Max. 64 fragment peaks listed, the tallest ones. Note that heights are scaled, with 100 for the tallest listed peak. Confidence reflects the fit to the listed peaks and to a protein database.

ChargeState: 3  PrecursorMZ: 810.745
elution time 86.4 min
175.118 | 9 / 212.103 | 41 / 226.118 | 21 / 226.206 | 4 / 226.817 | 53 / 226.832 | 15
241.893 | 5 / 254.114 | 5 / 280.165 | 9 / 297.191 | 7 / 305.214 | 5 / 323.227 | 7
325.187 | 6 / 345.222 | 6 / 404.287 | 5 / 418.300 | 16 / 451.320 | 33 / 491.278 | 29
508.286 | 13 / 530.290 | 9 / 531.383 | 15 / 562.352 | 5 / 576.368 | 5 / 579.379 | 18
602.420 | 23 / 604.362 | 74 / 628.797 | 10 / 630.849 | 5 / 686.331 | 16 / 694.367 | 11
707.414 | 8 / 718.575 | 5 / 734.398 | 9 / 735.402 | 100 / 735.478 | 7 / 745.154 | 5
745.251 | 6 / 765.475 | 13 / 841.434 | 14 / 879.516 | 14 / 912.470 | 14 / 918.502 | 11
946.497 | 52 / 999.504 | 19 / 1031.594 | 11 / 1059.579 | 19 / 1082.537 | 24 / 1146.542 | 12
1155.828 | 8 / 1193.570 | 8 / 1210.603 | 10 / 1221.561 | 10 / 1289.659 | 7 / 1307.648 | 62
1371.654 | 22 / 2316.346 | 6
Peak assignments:
  175.118 y1 +R
  345.222 y3 +AV
  508.286 y4 +Y
  694.367 y5 +W
  841.434 y6 +F
  912.470 y7 +A
  999.504 y8 +S
  1146.542 y9 +M(+15.99)
  1371.654 y11 +PQ
  686.331 y11(2+)
  491.278 b2 +(+304.21)-GE
  604.362 b3 +I
  735.402 b4 +M
  946.497 b6 +PN
  1059.579 b7 +I
  1082.537 y9-CH4SO
  1210.603 y10-CH4SO
  628.797 y10-H2O(2+)
  1307.648 y11-CH4SO
  576.368 a3
  918.502 a6
  212.103 internal PN
  226.118 internal PQ
  325.187 internal PNI
  305.214 whole tag
Proposed peptides:
1. (+304.21)-GEIMPNIPQM(+15.99)SAFWYAVR, 99%
PTMs: a TMTpro tag on the N-terminus and oxidation on M10; Formula: C105[13C]7H169N25[15N]2O29S2; Protein's organism: Escherichia coli; Measured neutral mass: 2429.213 Da

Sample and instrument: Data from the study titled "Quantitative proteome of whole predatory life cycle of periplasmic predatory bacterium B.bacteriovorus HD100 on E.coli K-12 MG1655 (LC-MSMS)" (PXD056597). Species: Bdellovibrio bacteriovorus HD100. Recorded for this sample: strain: HD100 and K-12 MG1655; material: cell pellet; genotype: wild type; medium: Ca/HEPES buffer. Protein digestion was performed with trypsin. Data were collected on Orbitrap Fusion Lumos.